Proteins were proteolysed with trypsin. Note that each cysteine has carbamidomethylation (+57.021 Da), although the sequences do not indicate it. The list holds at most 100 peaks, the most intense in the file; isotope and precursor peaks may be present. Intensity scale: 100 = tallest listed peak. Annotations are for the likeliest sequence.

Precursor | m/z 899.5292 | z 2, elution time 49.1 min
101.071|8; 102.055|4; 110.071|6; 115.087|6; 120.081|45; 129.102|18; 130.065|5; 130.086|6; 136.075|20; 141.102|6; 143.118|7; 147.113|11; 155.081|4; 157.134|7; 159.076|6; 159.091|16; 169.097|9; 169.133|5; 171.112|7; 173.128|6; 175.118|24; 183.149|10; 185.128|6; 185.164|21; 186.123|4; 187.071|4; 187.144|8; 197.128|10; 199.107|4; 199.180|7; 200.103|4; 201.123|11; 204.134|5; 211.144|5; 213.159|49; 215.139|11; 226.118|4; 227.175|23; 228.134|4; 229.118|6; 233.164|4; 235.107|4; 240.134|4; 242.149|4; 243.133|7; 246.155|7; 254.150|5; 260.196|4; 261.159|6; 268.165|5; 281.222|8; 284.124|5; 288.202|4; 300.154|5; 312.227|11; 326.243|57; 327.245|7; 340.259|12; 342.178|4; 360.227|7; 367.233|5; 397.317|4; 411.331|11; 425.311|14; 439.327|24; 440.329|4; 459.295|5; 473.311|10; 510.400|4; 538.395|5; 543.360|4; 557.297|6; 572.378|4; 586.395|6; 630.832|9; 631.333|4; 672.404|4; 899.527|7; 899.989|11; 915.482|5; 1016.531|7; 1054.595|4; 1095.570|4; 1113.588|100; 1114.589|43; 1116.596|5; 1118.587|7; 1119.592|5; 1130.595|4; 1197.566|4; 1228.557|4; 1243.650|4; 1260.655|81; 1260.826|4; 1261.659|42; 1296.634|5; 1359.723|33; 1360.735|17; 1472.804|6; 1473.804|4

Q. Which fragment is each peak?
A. Imm-E = 102.055, Imm-F = 120.081, internal-LA-28 = 157.134, internal-PT-28 = 171.112, y1 = 175.118, internal-LA = 185.128, a2 = 185.164, internal-PT = 199.107, internal-LL-28 = 199.180, b2 = 213.159, internal-EL-28 = 215.139, internal-LL = 227.175, internal-EL = 243.133, y2 = 246.155, b3 = 326.243, b3 M+1 = 327.245, internal-LLL = 340.259, internal-LVF = 360.227, a4 = 411.331, b4 = 439.327, b4 M+1 = 440.329, internal-LLVF = 473.311, a5 = 510.400, b5 = 538.395, y5 = 543.360, y10(2+) = 557.297, y11(2+) = 630.832, y11(2+) M+1 = 631.333, y6 = 672.404, parent(2+) = 899.527, y8 = 915.482, y9 = 1016.531, y10-18 = 1095.570, y10 = 1113.588, y10 M+1 = 1114.589, y11 = 1260.655, y11 M+1 = 1261.659, y12 = 1359.723, y12 M+1 = 1360.735, y13 = 1472.804, y13 M+1 = 1473.804

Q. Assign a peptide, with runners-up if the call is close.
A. VLLLVFPTNEELAIAR - firm, 99%

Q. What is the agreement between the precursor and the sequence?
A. The computed m/z is 899.5273; the error is therefore +2.1 ppm.

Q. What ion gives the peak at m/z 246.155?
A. The peak at m/z 246.155 is assigned to y2, which represents the last 2 residues (AR), charge 1+.

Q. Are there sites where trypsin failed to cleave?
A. It has none.

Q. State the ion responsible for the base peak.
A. What appears at m/z 1113.588 is y10, namely the last 10 residues (PTNEELAIAR), charge 1+.